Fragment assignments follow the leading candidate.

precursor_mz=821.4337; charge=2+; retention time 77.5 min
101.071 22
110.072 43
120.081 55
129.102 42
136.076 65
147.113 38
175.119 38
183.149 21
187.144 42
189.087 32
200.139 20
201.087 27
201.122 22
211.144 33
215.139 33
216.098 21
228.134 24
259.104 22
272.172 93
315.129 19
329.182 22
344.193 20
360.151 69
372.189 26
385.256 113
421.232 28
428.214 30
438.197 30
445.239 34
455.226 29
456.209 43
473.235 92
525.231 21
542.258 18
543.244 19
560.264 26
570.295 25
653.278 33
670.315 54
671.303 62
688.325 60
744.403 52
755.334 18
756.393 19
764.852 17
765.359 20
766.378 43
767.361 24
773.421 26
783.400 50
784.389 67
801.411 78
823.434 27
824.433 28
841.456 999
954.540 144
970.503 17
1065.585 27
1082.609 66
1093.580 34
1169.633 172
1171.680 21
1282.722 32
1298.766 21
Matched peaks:
175.119 y1+ +R
272.172 y2+ +P
385.256 y3+ +I
744.403 y6+ +PFD
841.456 y7+ +P
421.232 y7++
954.540 y8+ +I
1082.609 y9+ +Q
1169.633 y10+ +S
1282.722 y11+ +L
189.087 b2+ +TS
360.151 b4+ +GN
473.235 b5+ +L
560.264 b6+ +S
688.325 b7+ +Q
801.411 b8+ +I
824.433 y7-NH3+
455.226 b5-H2O+
456.209 b5-NH3+
542.258 b6-H2O+
543.244 b6-NH3+
670.315 b7-H2O+
671.303 b7-NH3+
783.400 b8-H2O+
784.389 b8-NH3+
445.239 a5+
183.149 int IP-CO
200.139 int NL-CO
201.122 int LS
211.144 int IP
216.098 int SQ
228.134 int NL
259.104 int SGN
329.182 int LSQ
372.189 int SGNL
570.295 int PPFDI
101.071 imm. Q
120.081 imm. F
Likeliest peptide: TSGNLSQIPPFDIPR (99%)
Molecular formula: C73H116N20O23; Calculated mass: 1640.8522 Da; Precursor error: +0.4 ppm; Cleavages seen: 10 of 14; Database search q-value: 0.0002

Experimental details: Sample species: Arabidopsis thaliana. Urea lysis, filter-aided trypsin digestion, K-ε-GG immunoaffinity enrichment of ubiquitinated peptides, label-free; EASY-nLC 1200 C18 115 min gradient, Q Exactive Plus, data-dependent TOP15. Conditions of this sample: material: seedling; treatment: dexamethasone (DEX); dose: 10 uM; time: 6 h; medium: Murashige and Skoog medium; extract: ubiquitin remnant (K-ε-GG) peptide immunoprecipitation. The digest was prepared with trypsin. Spectra were recorded on Q Exactive Plus using HCD fragmentation.